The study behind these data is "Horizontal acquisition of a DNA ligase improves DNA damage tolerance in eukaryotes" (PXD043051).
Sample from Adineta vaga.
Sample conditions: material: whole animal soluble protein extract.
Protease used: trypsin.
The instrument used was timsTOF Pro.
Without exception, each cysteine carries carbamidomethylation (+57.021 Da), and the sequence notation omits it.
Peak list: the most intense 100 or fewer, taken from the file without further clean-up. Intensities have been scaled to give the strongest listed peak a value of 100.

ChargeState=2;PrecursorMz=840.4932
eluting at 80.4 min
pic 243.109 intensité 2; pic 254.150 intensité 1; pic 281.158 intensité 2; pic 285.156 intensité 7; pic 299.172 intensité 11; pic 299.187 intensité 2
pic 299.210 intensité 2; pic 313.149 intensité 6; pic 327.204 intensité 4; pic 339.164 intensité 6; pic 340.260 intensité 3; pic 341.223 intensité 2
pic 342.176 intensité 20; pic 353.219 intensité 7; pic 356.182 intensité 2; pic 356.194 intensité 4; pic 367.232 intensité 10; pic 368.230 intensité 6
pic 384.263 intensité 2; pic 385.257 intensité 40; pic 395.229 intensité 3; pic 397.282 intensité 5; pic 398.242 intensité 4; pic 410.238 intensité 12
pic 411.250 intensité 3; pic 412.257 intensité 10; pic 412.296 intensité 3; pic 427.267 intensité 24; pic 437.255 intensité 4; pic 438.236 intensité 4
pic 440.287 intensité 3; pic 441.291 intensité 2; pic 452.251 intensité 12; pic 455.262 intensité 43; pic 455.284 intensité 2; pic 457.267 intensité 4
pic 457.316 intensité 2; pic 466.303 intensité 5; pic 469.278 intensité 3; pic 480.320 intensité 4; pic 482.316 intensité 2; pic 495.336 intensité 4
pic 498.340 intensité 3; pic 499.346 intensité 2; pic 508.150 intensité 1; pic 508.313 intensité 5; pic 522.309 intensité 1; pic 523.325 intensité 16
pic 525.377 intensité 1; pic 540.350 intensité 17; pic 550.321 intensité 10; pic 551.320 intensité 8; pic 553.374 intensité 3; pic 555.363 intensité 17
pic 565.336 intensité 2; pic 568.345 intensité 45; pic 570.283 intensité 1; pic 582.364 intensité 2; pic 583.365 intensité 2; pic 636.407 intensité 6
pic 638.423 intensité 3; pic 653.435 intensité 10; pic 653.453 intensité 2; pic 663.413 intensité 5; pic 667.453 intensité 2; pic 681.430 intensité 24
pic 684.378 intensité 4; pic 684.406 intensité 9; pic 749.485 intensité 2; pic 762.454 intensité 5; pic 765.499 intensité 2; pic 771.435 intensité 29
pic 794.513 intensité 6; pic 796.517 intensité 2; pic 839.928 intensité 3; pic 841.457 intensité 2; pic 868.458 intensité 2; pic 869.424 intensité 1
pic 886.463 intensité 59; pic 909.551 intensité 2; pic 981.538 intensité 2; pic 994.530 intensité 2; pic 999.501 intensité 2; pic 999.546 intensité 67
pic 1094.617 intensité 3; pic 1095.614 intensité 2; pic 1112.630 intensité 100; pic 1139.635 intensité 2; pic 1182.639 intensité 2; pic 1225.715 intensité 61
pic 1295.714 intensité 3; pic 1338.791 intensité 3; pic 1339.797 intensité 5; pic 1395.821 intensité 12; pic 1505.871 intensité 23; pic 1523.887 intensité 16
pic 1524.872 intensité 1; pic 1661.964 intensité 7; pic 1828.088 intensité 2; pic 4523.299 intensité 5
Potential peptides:
#1 GVQGLIIIDSEGIPIR: firm, 99%
Modifications: none; Molecular formula: C75H130N20O23; Calculated monoisotopic mass: 1678.9618 Da; Cleavages seen: 13 of 15; Protein match: Dynein light chain roadblock (IZO911_LOCUS6474, A0A813SNA2); Precursor neutral mass: 1678.972 Da; Residues whose order the peaks leave open: G1-V2, P14-I15
Peak labels: 285.156 [b3] | 299.172 [QGL internal] | 340.260 [LII internal] | 342.176 [b4] | 368.230 [y3-NH3] | 385.257 [y3] | 397.282 [GLII internal] | 398.242 [VQGL internal] | 412.257 [QGLI internal] | 427.267 [a5] | 437.255 [b5-H2O] | 438.236 [b5-NH3] | 455.262 [b5] | 455.284 [IIID internal] | 498.340 [y4] | 499.346 [y4 M+1] | 540.350 [a6] | 555.363 [y5] | 568.345 [b6] | 653.435 [a7] | 663.413 [b7-H2O] | 681.430 [b7] | 684.406 [y6] | 762.454 [y14²⁺] | 771.435 [y7] | 794.513 [b8] | 868.458 [y8-H2O] | 886.463 [y8] | 909.551 [b9] | 981.538 [y9-H2O] | 999.546 [y9] | 1094.617 [y10-H2O] | 1095.614 [y10-H2O M+1] | 1112.630 [y10] | 1182.639 [b12] | 1225.715 [y11] | 1295.714 [b13] | 1338.791 [y12] | 1395.821 [y13] | 1505.871 [b15] | 1523.887 [y14]